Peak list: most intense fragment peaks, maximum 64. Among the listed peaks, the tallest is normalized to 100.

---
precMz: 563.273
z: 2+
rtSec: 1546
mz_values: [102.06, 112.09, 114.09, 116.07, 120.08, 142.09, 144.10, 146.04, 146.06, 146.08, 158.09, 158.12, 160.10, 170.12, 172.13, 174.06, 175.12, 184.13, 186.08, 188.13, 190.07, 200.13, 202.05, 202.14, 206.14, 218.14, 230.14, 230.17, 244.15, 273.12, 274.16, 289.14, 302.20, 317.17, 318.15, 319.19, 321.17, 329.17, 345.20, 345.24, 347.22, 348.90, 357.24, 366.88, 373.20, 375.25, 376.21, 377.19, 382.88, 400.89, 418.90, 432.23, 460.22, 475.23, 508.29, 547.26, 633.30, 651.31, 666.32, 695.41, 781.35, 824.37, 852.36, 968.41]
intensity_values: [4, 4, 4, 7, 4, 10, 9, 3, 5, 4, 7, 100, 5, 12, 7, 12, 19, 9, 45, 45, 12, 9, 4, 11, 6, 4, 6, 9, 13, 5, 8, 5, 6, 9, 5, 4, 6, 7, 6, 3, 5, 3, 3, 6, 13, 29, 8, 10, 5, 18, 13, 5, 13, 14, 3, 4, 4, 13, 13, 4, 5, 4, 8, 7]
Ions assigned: immonium R-NH3 = 112.09 | y(1)-NH3+ = 158.09 | y(1)+ = 175.12 | whole tag = 230.17 | b(1)+ = 345.20 | a(2)+ = 432.23 | b(2)+ = 460.22 | y(3)-NH3+ = 475.23 | b(3)+ = 547.26 | y(5)+ = 666.32 | y(6)+ = 781.35 | a(5)+ = 824.37 | b(5)+ = 852.36
Ranking:
  [TMT6plex]-DDSSW[Dioxidation]VR | 40%
Measured neutral mass: 1124.531 Da

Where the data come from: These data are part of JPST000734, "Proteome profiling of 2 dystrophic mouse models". Sample: Mus musculus. Proteome profiling of tibialis anterior muscle from wild-type C57BL/6 mice and two dystrophin-deficient Duchenne muscular dystrophy models (mdx and mdx52) at three ages, with three mice per group. Each age was analysed as one TMT10 set containing all three genotypes, then fractionated by peptide isoelectric focusing. Sample details: strain: C57BL/6 background; material: tibialis anterior muscle; health: mixed: healthy and Duchenne muscular dystrophy models; time: 16 weeks of age; multiplexed genotypes: wild type, mdx, mdx52 (3 mice each); fraction: IEF fraction 15. Proteins were proteolysed with trypsin. Acquisition: HCD on Q Exactive.